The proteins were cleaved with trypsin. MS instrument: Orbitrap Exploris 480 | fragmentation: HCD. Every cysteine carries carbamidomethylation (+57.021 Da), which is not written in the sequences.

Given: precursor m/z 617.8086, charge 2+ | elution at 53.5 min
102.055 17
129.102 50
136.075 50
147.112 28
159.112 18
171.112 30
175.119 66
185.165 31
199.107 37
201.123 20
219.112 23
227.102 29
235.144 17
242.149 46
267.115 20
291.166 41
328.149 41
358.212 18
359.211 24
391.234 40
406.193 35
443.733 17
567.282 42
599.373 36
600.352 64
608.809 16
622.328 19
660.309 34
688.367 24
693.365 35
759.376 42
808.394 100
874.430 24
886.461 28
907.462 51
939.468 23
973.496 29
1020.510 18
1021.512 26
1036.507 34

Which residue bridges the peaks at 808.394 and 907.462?
The match is valine (V): gap 99.068, residue mass 99.068.

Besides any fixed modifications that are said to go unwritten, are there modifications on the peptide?
Yes, the peptide is modified: deamidation on N5.

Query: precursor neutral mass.
By the relation M = (m/z − 1.00728) × 2, M is 1233.603 Da.

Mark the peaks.
175.119 y(1) +R, 622.328 y(5), 693.365 y(6) +A, 808.394 y(7) +N[Deamidated], 907.462 y(8) +V, 1036.507 y(9) +E, 567.282 y(10) 2+ +P, 199.107 b(2) +TP, 328.149 b(3) +E, 171.112 a(2), 102.055 imm. E

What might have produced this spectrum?
TPEVN[Deamidated]ATAQFR
Confidence: almost certain

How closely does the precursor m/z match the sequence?
The calculated m/z is 617.8068, so the error is +3.0 ppm.